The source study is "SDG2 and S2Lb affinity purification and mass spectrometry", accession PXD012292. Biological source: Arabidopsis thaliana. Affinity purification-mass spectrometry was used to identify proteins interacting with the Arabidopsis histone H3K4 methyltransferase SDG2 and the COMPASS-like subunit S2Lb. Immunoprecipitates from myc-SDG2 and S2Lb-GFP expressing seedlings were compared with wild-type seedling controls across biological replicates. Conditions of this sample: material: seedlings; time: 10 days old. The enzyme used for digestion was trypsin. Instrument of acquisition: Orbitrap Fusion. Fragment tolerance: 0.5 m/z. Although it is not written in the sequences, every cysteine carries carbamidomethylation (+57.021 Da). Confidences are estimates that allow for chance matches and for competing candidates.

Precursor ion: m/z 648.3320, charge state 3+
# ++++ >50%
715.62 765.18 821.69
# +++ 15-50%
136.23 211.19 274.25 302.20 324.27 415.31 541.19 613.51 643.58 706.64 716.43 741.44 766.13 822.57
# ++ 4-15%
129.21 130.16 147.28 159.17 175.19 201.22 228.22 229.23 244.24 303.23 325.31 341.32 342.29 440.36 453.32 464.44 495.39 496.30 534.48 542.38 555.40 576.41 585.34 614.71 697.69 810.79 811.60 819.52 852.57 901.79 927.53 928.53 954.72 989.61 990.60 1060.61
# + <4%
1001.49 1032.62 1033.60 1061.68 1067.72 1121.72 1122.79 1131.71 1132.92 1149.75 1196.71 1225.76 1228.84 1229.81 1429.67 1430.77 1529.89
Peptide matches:
- (ac)-VCIVGSGPAAHTAAIYASR (90%)
Mods: acetylation on the N-terminus | Formula: C84H135N25O26S | Calculated mass: 1941.9731 Da | Precursor mass error: +0.6 ppm | Intensity explained: 52% | Bonds covered: 11 of 18 | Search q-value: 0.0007 | Order not fixed by the main ion series: V4-S6, T12-I15, Y16-S18
Explained peaks: 136.23 (Y immonium), 175.19 (y1), 244.24 (y2-H2O), 274.25 (a2), 302.20 (b2), 415.31 (b3), 495.39 (y9 2+), 496.30 (y4), 643.58 (y13 2+), 706.64 (y15-H2O 2+), 715.62 (y15 2+ or b7), 765.18 (y16 2+), 821.69 (y17 2+), 852.57 (y8), 901.79 (y18 2+), 954.72 (b10), 989.61 (y9), 990.60 (y9 isotope), 1060.61 (y10), 1131.71 (y11), 1228.84 (y12), 1229.81 (y12 isotope)